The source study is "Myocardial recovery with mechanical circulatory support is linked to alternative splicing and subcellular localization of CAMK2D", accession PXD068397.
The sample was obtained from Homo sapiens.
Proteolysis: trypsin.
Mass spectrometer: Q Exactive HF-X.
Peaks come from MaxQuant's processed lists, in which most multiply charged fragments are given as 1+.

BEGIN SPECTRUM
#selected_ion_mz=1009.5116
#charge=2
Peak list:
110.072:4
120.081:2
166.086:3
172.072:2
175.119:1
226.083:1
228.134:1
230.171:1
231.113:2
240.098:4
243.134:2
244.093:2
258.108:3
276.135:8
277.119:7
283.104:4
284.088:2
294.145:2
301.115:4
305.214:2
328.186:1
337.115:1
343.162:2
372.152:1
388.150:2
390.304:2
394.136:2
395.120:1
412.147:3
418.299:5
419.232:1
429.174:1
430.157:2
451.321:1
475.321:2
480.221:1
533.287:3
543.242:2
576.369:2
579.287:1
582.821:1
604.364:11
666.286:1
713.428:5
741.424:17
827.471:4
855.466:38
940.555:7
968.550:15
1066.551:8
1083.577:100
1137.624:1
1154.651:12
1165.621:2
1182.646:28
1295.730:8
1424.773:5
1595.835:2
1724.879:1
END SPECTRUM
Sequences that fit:
* [+304.2071]-LGEHNIDVLEGNEQF (prob. 0.99)
Modified residues: a TMTpro tag on the N-terminus
Chemical formula: C82[13C]7H137N21[15N]2O30
Calculated mass: 2017.0077 Da
Share of listed intensity explained: 93%
Bonds covered: 13 of 14
Neutral mass: 2017.009 Da
Peptide ends: one end was not made by the enzyme
Stretches of unproven order: G11-N12
Fragment assignments: 110.072 [H immonium]; 120.081 [F immonium]; 166.086 [y1]; 172.072 [internal GN]; 226.083 [internal NE-18]; 228.134 [internal NI]; 240.098 [internal EQ-18]; 243.134 [internal LE]; 244.093 [internal NE]; 258.108 [internal EQ]; 276.135 [y2-18]; 277.119 [y2-17]; 283.104 [internal EGN-18]; 294.145 [y2]; 301.115 [internal EGN]; 305.214 [tag ion]; 328.186 [internal IDV]; 343.162 [internal NID]; 372.152 [internal NEQ]; 390.304 [a1]; 418.299 [b1]; 429.174 [internal GNEQ]; 430.157 [internal EGNE]; 475.321 [b2]; 480.221 [internal HNID]; 533.287 [b7-18^2]; 576.369 [a3]; 582.821 [b8-18^2]; 604.364 [b3]; 713.428 [a4]; 741.424 [b4]; 827.471 [a5]; 855.466 [b5]; 940.555 [a6]; 968.550 [b6]; 1066.551 [b7-17]; 1083.577 [b7]; 1154.651 [a8]; 1165.621 [b8-17]; 1182.646 [b8]; 1295.730 [b9]; 1424.773 [b10]; 1595.835 [b12]; 1724.879 [b13]